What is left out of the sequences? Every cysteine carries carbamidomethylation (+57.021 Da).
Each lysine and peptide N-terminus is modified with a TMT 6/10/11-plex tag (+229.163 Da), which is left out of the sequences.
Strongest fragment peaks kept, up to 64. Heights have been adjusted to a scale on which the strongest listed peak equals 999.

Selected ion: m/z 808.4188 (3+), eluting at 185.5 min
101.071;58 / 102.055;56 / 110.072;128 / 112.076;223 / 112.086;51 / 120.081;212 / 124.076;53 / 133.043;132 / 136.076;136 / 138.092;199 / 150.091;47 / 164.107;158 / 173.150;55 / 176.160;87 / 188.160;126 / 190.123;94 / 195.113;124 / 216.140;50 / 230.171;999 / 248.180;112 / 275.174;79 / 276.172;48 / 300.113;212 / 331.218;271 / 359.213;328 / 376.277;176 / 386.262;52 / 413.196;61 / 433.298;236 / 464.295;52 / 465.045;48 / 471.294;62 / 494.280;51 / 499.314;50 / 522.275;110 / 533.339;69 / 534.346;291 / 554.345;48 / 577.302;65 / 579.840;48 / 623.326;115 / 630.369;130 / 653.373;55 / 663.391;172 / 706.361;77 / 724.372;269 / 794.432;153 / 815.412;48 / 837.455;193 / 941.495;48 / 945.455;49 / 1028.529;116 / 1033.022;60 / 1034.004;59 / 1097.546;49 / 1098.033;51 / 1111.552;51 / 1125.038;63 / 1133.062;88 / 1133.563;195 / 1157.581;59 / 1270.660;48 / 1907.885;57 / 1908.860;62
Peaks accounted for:
376.277: y1
433.298: y2
534.346: y3
663.391: y4
794.432: y5
941.495: y6
1028.529: y7
1157.581: y8
1270.660: y9
1033.022: y15++
359.213: b1
522.275: b2
623.326: b3
724.372: b4
837.455: b5
577.302: b7++
815.412: b11++
945.455: b13++
706.361: b4-H2O
331.218: a1
494.280: a2
102.055: imm E
112.086: imm R-NH3
120.081: imm F
133.043: imm C(cam)
136.076: imm Y
230.171: tag ion
Candidates, best first:
1) EYTTICRLESFMETGK, probability 99%
Molecular formula: C100[13C]8H173N23[15N]2O33S2 | Matched intensity: 59% | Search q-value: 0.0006 | Protein match: Interferon-inducible double-stranded RNA-dependent protein kinase activator A (Prkra, Q9WTX2) | Residues: 158-173 | Order taken from the database: C6-R7

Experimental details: The biological material was derived from Mus musculus. Protease used: trypsin. Recorded with HCD fragmentation (instrument: LTQ Orbitrap Elite).